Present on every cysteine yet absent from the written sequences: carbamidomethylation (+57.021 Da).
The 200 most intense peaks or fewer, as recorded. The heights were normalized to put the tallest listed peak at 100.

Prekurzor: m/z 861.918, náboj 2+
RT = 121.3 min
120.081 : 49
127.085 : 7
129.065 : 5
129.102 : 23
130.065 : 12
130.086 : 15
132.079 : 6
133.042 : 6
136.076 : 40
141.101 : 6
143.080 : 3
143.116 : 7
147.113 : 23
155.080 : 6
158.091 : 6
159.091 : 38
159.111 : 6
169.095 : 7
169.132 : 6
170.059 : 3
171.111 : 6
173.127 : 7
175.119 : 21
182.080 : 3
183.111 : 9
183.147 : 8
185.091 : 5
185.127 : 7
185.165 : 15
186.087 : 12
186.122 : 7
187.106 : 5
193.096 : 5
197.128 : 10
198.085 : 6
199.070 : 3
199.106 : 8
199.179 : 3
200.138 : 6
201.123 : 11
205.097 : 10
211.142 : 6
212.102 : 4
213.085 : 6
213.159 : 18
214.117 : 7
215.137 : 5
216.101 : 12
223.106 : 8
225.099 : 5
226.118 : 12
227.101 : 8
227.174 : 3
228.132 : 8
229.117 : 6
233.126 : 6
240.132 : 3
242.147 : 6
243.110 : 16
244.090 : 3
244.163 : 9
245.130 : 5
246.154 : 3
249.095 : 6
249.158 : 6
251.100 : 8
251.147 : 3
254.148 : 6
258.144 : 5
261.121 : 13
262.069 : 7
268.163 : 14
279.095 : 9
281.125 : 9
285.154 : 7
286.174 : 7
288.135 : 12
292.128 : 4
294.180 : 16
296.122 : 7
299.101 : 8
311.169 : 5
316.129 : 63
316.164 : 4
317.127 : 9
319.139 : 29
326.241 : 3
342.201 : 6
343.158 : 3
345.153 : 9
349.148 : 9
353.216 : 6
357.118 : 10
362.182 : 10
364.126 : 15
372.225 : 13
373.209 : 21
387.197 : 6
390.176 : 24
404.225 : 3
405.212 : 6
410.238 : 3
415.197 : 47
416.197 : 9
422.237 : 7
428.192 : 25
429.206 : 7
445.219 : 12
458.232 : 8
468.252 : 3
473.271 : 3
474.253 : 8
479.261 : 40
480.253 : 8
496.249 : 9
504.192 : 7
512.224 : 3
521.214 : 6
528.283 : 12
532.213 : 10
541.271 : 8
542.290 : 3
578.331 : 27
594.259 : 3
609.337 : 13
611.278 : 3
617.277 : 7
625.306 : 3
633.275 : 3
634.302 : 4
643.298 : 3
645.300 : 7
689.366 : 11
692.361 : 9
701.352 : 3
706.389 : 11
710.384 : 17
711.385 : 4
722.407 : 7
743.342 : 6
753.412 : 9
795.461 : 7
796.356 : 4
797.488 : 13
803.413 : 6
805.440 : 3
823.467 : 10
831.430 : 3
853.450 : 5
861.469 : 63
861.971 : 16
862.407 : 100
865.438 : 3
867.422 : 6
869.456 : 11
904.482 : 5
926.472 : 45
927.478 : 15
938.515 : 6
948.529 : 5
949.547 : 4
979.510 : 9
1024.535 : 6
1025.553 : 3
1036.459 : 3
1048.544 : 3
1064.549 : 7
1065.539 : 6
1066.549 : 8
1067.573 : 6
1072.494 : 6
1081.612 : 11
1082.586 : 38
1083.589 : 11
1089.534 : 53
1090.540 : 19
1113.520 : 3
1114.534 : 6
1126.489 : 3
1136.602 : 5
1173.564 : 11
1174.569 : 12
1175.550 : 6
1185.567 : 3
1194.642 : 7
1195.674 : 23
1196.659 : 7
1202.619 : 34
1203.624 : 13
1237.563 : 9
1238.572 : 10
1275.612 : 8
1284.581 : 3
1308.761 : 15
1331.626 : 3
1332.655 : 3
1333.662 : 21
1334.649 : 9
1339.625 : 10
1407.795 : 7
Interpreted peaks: y9 1089.534; imm. F 120.081; y8 926.472; imm. Y 136.076; y4 479.261; y10 1202.619; b3 319.139; y5 578.331; b4 390.176; y1 147.113; y1-H2O 129.102; y11 1333.662; y9 13C 1090.540; internal GNA 243.110; y2 294.180; y1-NH3 130.086; y8 13C 927.478; y10 13C 1203.624; y6 706.389; y7 869.456; y6-NH3 689.366; b2 205.097; a4 362.182; internal GYQ 349.148; internal NAM 317.127; b6-NH3 617.277; internal QVG 285.154; b5-NH3 504.192; y3 422.237; b5 521.214; y3-NH3 405.212; b6 634.302; b12-NH3 1284.581
Proposed sequence: FGNAMLYGYQVGQFK [secure]
Mods: none
Calculated mass: 1721.8236 Da
Intensity explained: 29%
Cleavages seen: 13 of 14
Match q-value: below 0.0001
Protein: Serine beta-lactamase-like protein LACTB, mitochondrial (Lactb, Q9EP89)
Position in protein: 414-428
Organism: Mus musculus
Precursor neutral mass: 1721.821 Da

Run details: Species sampled: Mus musculus. Sample conditions: genotype: wild type. Protease for the digest: trypsin. Spectra from Q Exactive Plus, fragmentation method HCD.